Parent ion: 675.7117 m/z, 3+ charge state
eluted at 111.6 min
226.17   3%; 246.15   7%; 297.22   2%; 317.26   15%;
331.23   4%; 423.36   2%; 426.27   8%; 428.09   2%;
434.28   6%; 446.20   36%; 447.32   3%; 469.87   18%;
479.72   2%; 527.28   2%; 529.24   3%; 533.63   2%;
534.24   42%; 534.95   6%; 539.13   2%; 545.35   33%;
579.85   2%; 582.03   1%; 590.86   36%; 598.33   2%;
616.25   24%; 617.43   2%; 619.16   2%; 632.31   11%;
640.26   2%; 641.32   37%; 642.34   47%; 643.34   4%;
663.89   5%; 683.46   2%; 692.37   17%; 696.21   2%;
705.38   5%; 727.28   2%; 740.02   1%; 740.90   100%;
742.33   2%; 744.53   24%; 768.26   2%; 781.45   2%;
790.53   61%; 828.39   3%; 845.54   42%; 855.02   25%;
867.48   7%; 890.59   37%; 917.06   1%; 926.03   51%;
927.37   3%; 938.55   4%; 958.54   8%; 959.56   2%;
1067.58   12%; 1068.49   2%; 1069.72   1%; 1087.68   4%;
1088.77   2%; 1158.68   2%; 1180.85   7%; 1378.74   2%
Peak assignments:
y2+	246.15
y3+	317.26
y4+	446.20
y5+	545.35
y6+	616.25
y7+	744.53
y8+	845.54
y8++	423.36
y9+	958.54
y10+	1087.68
y11+	1158.68
y13++	692.37
b1+	331.23
b3+	529.24
b4+	642.34
b6+	867.48
b7+	938.55
b7++	469.87
b8+	1067.58
b8++	534.24
b9+	1180.85
b9++	590.86
b10++	641.32
b11++	705.38
b12++	740.90
b13++	790.53
b14++	855.02
b15++	890.59
b16++	926.03
y5-H2O+	527.28
y6-H2O+	598.33
y8-NH3+	828.39
b10-H2O++	632.31
y4+ M+1	447.32
y6+ M+1	617.43
b4+ M+1	643.34
y9+ M+1	959.56
b8+ M+1	1068.49
y10+ M+1	1088.77
First choice: [TMT6plex]-TPTLPQAEITQAVEAAR (99%)
Modified residues: a TMT 6/10/11-plex tag on the N-terminus | Molecular formula: C85[13C]4H150N23[15N]O29 | Mass error: +1.4 ppm | Explained intensity: 92% | Cleavages seen: 14 of 16 | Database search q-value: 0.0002 | Source protein: Membrane protein (PAPYR_5999, A0ABQ8ULF5) | Organism: Paratrimastix pyriformis | Order taken from the database: P2-T3, P5-Q6

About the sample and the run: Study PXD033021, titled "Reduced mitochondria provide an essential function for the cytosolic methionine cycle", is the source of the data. The biological material was derived from Paratrimastix pyriformis. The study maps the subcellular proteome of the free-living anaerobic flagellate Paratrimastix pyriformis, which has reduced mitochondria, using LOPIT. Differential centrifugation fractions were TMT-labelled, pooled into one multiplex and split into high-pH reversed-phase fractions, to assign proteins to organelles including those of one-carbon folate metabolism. Recorded for this sample: material: cells; tmt channels: differential centrifugation subcellular fractions (LOPIT). Digestion protease: trypsin. Data were collected with CID fragmentation on Orbitrap Fusion. Expect fragment mass errors of up to 0.5 m/z.